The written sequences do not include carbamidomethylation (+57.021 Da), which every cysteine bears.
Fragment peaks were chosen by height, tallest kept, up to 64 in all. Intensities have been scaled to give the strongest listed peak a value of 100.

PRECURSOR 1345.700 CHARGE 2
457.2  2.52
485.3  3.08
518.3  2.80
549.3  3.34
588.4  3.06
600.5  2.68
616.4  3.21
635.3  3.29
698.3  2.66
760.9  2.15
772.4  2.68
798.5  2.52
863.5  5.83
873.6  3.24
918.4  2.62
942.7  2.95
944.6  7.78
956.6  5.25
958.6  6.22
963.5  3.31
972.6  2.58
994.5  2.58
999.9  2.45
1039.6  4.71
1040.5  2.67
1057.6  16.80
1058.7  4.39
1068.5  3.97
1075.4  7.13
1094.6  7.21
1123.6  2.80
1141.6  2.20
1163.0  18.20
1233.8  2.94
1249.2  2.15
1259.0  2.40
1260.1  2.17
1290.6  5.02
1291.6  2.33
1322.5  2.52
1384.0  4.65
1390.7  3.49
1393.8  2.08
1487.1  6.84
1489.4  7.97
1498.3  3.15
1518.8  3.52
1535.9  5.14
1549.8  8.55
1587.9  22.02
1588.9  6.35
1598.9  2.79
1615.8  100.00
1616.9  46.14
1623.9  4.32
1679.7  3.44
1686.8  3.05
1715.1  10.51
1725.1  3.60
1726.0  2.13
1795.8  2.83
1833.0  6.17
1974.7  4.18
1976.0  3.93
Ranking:
#1 LDDGTTLFLVPPSDFLT(fo)DVLQVTR, speculative, 20%
#2 LDDGTTLFLVPPS(fo)DFLTDVLQVTR, speculative, 15%
#3 something else, fair, 65%
The doubt is over which residue is modified.
What each peak is under the best match:
457.2  2.52 "unknown"
485.3  3.08 "unknown"
518.3  2.80 "unknown"
549.3  3.34 "unknown"
588.4  3.06 "unknown"
600.5  2.68 "unknown"
616.4  3.21 "y5"
635.3  3.29 "unknown"
698.3  2.66 "b7-H2O"
760.9  2.15 "unknown"
772.4  2.68 "unknown"
798.5  2.52 "unknown"
863.5  5.83 "b8"
873.6  3.24 "unknown"
918.4  2.62 "unknown"
942.7  2.95 "unknown"
944.6  7.78 "unknown"
956.6  5.25 "unknown"
958.6  6.22 "b9-H2O"
963.5  3.31 "unknown"
972.6  2.58 "unknown"
994.5  2.58 "unknown"
999.9  2.45 "unknown"
1039.6  4.71 "unknown"
1040.5  2.67 "unknown"
1057.6  16.80 "b10-H2O"
1058.7  4.39 "b10-H2O M+1"
1068.5  3.97 "unknown"
1075.4  7.13 "b10"
1094.6  7.21 "unknown"
1123.6  2.80 "unknown"
1141.6  2.20 "unknown"
1163.0  18.20 "unknown"
1233.8  2.94 "unknown"
1249.2  2.15 "unknown"
1259.0  2.40 "unknown"
1260.1  2.17 "unknown"
1290.6  5.02 "unknown"
1291.6  2.33 "unknown"
1322.5  2.52 "unknown"
1384.0  4.65 "unknown"
1390.7  3.49 "unknown"
1393.8  2.08 "unknown"
1487.1  6.84 "unknown"
1489.4  7.97 "unknown"
1498.3  3.15 "unknown"
1518.8  3.52 "y13"
1535.9  5.14 "unknown"
1549.8  8.55 "unknown"
1587.9  22.02 "unknown"
1588.9  6.35 "unknown"
1598.9  2.79 "y14-NH3"
1615.8  100.00 "y14"
1616.9  46.14 "y14 M+1"
1623.9  4.32 "unknown"
1679.7  3.44 "unknown"
1686.8  3.05 "unknown"
1715.1  10.51 "y15"
1725.1  3.60 "unknown"
1726.0  2.13 "unknown"
1795.8  2.83 "unknown"
1833.0  6.17 "a17"
1974.7  4.18 "unknown"
1976.0  3.93 "unknown"

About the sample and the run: Source species: Arabidopsis thaliana. enzyme=trypsin. The instrument in this experiment was LTQ Orbitrap Velos. Fragment masses are of low resolution, good to about 0.5 m/z.